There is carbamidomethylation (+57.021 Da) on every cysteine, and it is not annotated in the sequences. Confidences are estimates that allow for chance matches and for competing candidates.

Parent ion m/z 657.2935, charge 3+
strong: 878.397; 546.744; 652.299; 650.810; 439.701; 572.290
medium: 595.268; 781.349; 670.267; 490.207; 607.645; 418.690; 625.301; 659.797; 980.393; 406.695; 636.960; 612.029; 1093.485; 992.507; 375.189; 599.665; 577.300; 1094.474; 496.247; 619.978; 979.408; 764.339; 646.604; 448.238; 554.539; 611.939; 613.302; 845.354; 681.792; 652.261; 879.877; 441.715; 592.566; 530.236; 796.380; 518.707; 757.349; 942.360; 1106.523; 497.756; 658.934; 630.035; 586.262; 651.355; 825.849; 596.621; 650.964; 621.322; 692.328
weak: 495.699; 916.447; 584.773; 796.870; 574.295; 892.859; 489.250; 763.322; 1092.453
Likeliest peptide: THLHT(ph)PPDLPEGYEQR (highly likely, 85%) / T(ph)HLHTPPDLPEGYEQR (less likely, 5%)
Positional isomers that this scan does not fully resolve.
Mods: phosphorylation on T5 | Elemental formula: C83H125N24O30P | Calculated mass: 1968.8731 Da | Explained intensity: 51% | Bonds covered: 7 of 15 | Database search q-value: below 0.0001 | Protein's organism: Homo sapiens | Neutral mass: 1968.859 Da
What each peak is under the best match:
652.299,y5
781.349,y6
878.397,y7
439.701,y7++
496.247,y8++
1106.523,y9
650.810,y11++
489.250,b4
670.267,b5
979.408,b8
490.207,b8++
546.744,b9++
595.268,b10++
659.797,b11++
692.328,y12-H3PO4++
572.290,b5-H3PO4
652.261,b5-H2O
497.756,b9-H3PO4++
586.262,b10-H2O++

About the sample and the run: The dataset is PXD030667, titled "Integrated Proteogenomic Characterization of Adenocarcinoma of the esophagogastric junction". The sample was taken from Homo sapiens. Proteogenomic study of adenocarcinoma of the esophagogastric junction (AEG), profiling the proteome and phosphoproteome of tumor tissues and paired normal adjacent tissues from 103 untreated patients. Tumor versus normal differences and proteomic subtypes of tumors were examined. Proteolytic enzyme: trypsin. Acquired on autoflex.